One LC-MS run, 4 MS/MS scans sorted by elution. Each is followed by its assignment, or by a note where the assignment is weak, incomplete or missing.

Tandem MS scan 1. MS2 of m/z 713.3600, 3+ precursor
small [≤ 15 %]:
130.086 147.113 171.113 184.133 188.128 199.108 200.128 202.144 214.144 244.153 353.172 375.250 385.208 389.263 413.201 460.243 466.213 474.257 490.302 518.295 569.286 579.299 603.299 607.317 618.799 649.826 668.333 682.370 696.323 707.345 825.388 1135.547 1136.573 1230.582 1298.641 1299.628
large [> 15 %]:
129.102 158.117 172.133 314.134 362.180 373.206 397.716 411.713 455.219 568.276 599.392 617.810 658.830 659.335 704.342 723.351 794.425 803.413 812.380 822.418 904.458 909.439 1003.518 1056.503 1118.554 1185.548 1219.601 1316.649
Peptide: GRDHLSGVPTDVTVTETPEK, 0.99
Mods: none; Theoretical neutral mass: 2137.0651 Da
Annotation:
129.102 → y1-H2O
130.086 → y1-NH3
147.113 → y1
171.113 → PT-CO internal
199.108 → PT internal
314.134 → PTD internal
353.172 → b7-H2O²⁺
362.180 → b7²⁺
373.206 → y3
411.713 → b8²⁺
413.201 → VPTD internal
460.243 → b9²⁺
466.213 → b4
474.257 → y4
568.276 → b11²⁺
579.299 → b5
603.299 → y5
617.810 → b12²⁺
649.826 → y12-H2O²⁺
658.830 → y12²⁺
659.335 → b13-H2O²⁺
668.333 → b13²⁺
704.342 → y6
723.351 → b7
794.425 → a8
803.413 → y7
822.418 → b8
904.458 → y8
1003.518 → y9
1118.554 → y10
1135.547 → b11
1219.601 → y11
1298.641 → y12-H2O
1299.628 → y12-NH3
1316.649 → y12

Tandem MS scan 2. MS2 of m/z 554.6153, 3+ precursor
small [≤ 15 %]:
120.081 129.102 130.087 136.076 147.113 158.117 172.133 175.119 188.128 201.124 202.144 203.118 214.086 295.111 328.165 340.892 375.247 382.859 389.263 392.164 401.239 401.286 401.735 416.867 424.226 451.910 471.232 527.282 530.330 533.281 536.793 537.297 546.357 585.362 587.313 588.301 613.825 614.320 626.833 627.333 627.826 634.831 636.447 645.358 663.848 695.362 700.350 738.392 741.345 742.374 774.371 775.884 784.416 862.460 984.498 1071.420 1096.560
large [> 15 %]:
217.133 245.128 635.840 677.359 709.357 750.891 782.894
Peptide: PFM(ox)PTAAERDEILR, 0.99
Mods: oxidation on M3; Theoretical neutral mass: 1660.8243 Da
Annotation:
120.081 → immonium F
175.119 → y1
217.133 → a2
245.128 → b2
295.111 → FM(ox) internal
328.165 → b3-CH4SO
392.164 → b3
401.286 → y3
530.330 → y4
533.281 → precursor-CH4SO³⁺
536.793 → y9²⁺
537.297 → y9²⁺ isotope
587.313 → y10²⁺
626.833 → y11-H2O²⁺
627.333 → y11-NH3²⁺
635.840 → y11²⁺
645.358 → y5
677.359 → y12-CH4SO²⁺
700.350 → y12-H2O²⁺
709.357 → y12²⁺
750.891 → y13-CH4SO²⁺
774.371 → y13-NH3²⁺
782.894 → y13²⁺
984.498 → y8-NH3

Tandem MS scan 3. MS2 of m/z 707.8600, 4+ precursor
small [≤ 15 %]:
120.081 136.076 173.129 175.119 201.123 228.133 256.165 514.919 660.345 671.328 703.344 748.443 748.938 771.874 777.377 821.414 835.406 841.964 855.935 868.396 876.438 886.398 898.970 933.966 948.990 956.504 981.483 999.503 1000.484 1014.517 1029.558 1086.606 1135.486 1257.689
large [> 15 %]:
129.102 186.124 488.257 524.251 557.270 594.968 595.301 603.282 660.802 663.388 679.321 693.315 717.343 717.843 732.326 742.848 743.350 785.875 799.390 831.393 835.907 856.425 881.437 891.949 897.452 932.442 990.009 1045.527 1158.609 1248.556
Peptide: GKPNWEHLNEDLHVLITVEDAQNR isolated at M+1, 0.90
Mods: none; Theoretical neutral mass: 2826.4049 Da
Annotation:
173.129 → TV-CO internal
175.119 → y1
186.124 → b2
201.123 → TV internal
228.133 → LN internal
488.257 → y4
524.251 → b13³⁺
557.270 → b14³⁺
594.968 → b15³⁺
595.301 → b15³⁺ isotope
603.282 → y5
660.345 → y17³⁺
660.802 → b11²⁺
703.344 → precursor-NH3⁴⁺
717.343 → b12²⁺
717.843 → b12²⁺ isotope
732.326 → y6
785.875 → b13²⁺
831.393 → y7
835.406 → b14²⁺
835.907 → b14²⁺ isotope
881.437 → y22³⁺
891.949 → b15²⁺
932.442 → y8
990.009 → y17²⁺
1045.527 → y9
1158.609 → y10
1257.689 → y11

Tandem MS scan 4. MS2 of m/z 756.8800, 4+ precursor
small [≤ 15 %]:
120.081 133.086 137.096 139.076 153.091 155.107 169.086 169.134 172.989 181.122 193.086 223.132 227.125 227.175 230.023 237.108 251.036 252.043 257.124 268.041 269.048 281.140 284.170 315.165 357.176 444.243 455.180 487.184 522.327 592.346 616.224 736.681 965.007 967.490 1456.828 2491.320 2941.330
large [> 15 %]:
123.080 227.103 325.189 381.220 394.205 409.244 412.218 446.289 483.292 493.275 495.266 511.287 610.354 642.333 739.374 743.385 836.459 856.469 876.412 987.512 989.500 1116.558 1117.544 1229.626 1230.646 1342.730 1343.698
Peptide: PVQSVVPEMEESGAQ(deam)LLLEMLTFNPHK, 0.70; or PVQSVVPEMEESGAQLLLEMLTFNPHK isolated at M+1, 0.25
Either deamidation, or the instrument picked a heavier isotope.
Annotation, taking the likeliest candidate:
120.081 → immonium F
169.134 → a2
227.103 → PE internal
227.175 → LL internal
284.170 → y2
315.165 → VQS internal
325.189 → b3
381.220 → y3
394.205 → b4-H2O
412.218 → b4
483.292 → a5
487.184 → PEME internal
493.275 → b5-H2O
495.266 → y4
511.287 → b5
592.346 → b6-H2O
610.354 → b6
616.224 → PEMEE internal
642.333 → y5
743.385 → y6
836.459 → b8
856.469 → y7
965.007 → y17²⁺
967.490 → b9
987.512 → y8
1116.558 → y9
1229.626 → y10
1342.730 → y11

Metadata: In terms of species, the sample is from Homo sapiens. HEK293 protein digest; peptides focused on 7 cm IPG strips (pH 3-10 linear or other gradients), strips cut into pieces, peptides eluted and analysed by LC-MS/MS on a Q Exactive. Sample details: run type: fraction series; strain: HEK293; material: cells; fraction: 07. Proteins were proteolysed with trypsin. Fragmentation was carried out by HCD.